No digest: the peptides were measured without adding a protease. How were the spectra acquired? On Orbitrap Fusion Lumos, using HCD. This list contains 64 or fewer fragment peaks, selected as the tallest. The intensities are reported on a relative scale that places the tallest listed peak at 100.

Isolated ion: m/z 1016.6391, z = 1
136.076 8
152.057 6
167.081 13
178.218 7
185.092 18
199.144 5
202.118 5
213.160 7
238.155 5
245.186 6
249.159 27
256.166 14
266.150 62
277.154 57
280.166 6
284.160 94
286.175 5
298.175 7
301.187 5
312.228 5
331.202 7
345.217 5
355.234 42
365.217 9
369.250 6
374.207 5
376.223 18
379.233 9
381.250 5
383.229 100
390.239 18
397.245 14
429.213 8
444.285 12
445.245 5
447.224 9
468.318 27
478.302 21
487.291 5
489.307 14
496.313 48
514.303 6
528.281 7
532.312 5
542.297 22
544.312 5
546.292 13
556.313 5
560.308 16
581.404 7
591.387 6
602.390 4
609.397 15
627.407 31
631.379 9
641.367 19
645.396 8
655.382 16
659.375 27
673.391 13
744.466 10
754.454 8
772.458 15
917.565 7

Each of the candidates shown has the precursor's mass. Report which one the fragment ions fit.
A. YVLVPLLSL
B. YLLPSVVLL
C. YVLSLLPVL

Answer: B
b and y ions matched in the spectrum: 1 for A, 7 for B and 1 for C.

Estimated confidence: 0.99
Interpreted peaks: 136.08 -> Y immonium; 245.19 -> y2; 249.16 -> a2; 266.15 -> int. PSV-H2O; 277.15 -> b2; 280.17 -> int. LPS-H2O; 284.16 -> int. PSV; 286.18 -> int. SVV; 298.18 -> int. LPS; 312.23 -> int. VVL; 383.23 -> int. PSVV; 390.24 -> b3; 397.25 -> int. LPSV; 487.29 -> b4; 496.31 -> int. PSVVL; 556.31 -> b5-H2O; 609.40 -> y6-H2O; 627.41 -> y6; 645.40 -> a6; 655.38 -> b6-H2O; 673.39 -> b6; 744.47 -> a7; 754.45 -> b7-H2O; 772.46 -> b7